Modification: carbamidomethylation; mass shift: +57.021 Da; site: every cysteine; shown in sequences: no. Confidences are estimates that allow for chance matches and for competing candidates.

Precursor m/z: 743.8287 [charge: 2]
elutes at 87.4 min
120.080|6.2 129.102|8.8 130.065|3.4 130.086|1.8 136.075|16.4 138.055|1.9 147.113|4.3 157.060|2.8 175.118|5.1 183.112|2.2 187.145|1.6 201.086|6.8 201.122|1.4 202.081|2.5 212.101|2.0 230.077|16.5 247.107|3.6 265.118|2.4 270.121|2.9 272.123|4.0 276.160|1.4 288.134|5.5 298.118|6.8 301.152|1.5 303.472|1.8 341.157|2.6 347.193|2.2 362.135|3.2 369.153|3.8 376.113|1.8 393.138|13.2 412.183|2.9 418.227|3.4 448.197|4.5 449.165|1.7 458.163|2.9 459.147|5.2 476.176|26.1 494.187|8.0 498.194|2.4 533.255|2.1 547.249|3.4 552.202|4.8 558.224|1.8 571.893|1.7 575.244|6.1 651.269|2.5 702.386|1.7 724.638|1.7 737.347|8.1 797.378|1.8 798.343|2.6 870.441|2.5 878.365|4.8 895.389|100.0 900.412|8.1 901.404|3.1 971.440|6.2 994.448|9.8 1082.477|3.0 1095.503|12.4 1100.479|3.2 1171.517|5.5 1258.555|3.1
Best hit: EWAEAYGFDAAEK
Reliability: high, 99%
Elemental formula: C68H91N15O23
Bond coverage: 10 of 12
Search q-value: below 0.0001
From protein: 16S rRNA (cytosine(967)-C(5))-methyltransferase (BATR1942_05665, A0ABM5LW38)
Position in protein: 157-169
Organism: Bacillus atrophaeus
Measured neutral mass: 1485.643 Da
Matched peaks:
120.080|6.2 [imm(F)] 129.102|8.8 [y1-H2O] 130.065|3.4 [unassigned] 130.086|1.8 [y1-NH3] 136.075|16.4 [imm(Y)] 138.055|1.9 [unassigned] 147.113|4.3 [y1] 157.060|2.8 [unassigned] 175.118|5.1 [unassigned] 183.112|2.2 [unassigned] 187.145|1.6 [unassigned] 201.086|6.8 [unassigned] 201.122|1.4 [unassigned] 202.081|2.5 [unassigned] 212.101|2.0 [unassigned] 230.077|16.5 [unassigned] 247.107|3.6 [unassigned] 265.118|2.4 [unassigned] 270.121|2.9 [unassigned] 272.123|4.0 [internal AEA] 276.160|1.4 [y2] 288.134|5.5 [a2] 298.118|6.8 [b2-H2O] 301.152|1.5 [unassigned] 303.472|1.8 [unassigned] 341.157|2.6 [unassigned] 347.193|2.2 [y3] 362.135|3.2 [unassigned] 369.153|3.8 [b3-H2O] 376.113|1.8 [unassigned] 393.138|13.2 [unassigned] 412.183|2.9 [unassigned] 418.227|3.4 [y4] 448.197|4.5 [unassigned] 449.165|1.7 [unassigned] 458.163|2.9 [unassigned] 459.147|5.2 [unassigned] 476.176|26.1 [unassigned] 494.187|8.0 [unassigned] 498.194|2.4 [b4-H2O] 533.255|2.1 [y5] 547.249|3.4 [unassigned] 552.202|4.8 [unassigned] 558.224|1.8 [unassigned] 571.893|1.7 [unassigned] 575.244|6.1 [unassigned] 651.269|2.5 [unassigned] 702.386|1.7 [unassigned] 724.638|1.7 [unassigned] 737.347|8.1 [y7] 797.378|1.8 [unassigned] 798.343|2.6 [unassigned] 870.441|2.5 [unassigned] 878.365|4.8 [unassigned] 895.389|100.0 [unassigned] 900.412|8.1 [y8] 901.404|3.1 [unassigned] 971.440|6.2 [y9] 994.448|9.8 [unassigned] 1082.477|3.0 [y10-H2O] 1095.503|12.4 [unassigned] 1100.479|3.2 [y10] 1171.517|5.5 [y11] 1258.555|3.1 [unassigned]
Likely interfering peptide: NDYTVPFVCGCR (2+), giving 175.12 = y1 | 230.08 = b2 | 393.14 = b3 | 494.19 = b4 | 552.20 = y4 | 651.27 = y5 | 895.39 = y7 | 1095.50 = y9

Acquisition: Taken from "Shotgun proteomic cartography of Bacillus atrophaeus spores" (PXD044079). This one is from Bacillus atrophaeus ATCC 9372. Sample conditions: strain: ATCC 9372; material: spores; extract: SDS-PAGE single band, trypsin digest. Enzymatic digestion was performed using trypsin. The measurements were made on Q Exactive HF.